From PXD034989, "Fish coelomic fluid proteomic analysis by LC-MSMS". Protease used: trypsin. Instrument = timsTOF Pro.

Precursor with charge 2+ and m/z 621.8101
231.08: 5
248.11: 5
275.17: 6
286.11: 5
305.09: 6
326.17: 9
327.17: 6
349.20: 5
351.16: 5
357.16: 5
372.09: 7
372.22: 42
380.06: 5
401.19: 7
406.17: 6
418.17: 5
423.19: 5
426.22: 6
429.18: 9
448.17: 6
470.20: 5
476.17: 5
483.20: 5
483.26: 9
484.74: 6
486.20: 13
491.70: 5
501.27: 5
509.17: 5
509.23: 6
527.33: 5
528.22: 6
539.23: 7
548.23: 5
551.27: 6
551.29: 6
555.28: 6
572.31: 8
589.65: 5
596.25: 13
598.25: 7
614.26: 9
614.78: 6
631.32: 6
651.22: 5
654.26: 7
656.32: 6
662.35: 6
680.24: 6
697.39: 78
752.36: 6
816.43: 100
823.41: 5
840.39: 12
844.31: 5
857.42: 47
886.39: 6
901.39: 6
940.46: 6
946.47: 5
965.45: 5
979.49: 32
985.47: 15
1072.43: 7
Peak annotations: 275.17 is y2, 372.22 is y3, 697.39 is y6, 349.20 is y6^2, 857.42 is y7, 985.47 is y8, 483.26 is y4-H2O, 840.39 is y7-NH3, 528.22 is b5-H2O, 357.16 is int(C[Carbamidomethyl]PV), 486.20 is int(C[Carbamidomethyl]PVE)
Top candidate: SGIQC[Carbamidomethyl]PVEPQK - 0.99
Modified residues: carbamidomethylation on C5; Error: -1.4 ppm; Explained intensity: 35%; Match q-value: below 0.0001
Likely also present: AGHYPFPATQR (2+), giving 429.18 is b4, 572.31 is y5, 816.43 is y7, 979.49 is y8